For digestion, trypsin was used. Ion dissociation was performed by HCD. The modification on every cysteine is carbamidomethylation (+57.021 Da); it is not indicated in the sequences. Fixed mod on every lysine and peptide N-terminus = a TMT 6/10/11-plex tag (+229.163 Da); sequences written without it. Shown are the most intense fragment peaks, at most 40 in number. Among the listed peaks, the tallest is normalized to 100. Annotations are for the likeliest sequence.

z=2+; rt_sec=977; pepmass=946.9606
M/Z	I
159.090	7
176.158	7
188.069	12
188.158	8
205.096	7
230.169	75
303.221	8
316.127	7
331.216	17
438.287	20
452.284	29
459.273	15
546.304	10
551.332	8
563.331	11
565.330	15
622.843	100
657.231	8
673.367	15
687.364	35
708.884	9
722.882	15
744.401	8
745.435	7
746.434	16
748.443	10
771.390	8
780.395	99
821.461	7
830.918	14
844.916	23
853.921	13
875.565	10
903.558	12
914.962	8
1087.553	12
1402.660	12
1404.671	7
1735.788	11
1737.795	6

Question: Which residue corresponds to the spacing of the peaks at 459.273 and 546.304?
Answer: The residue matching the gap of 87.031 is serine (S), residue mass 87.032.

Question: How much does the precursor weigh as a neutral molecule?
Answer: Computed: 1891.907 Da. Method: (m/z − 1.00728) × 2.

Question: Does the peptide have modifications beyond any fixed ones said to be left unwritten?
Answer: Nope.

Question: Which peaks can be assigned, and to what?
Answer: y1 = 205.096; b1 = 331.216; b2 = 459.273; b3 = 546.304; b4 = 903.558; b6++ = 565.330; b7++ = 622.843; b8++ = 687.364; b9++ = 722.882; b10++ = 780.395; b11++ = 844.916; y2-H2O = 316.127; b10-H2O++ = 771.390; a1 = 303.221; a4 = 875.565; internal-PEDEAD = 657.231; imm. W = 159.090; whole tag = 230.169

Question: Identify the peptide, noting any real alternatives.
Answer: TQSKPEDEADEW
Assignment confidence: 99%
Next best: none found

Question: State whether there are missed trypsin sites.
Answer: No, none.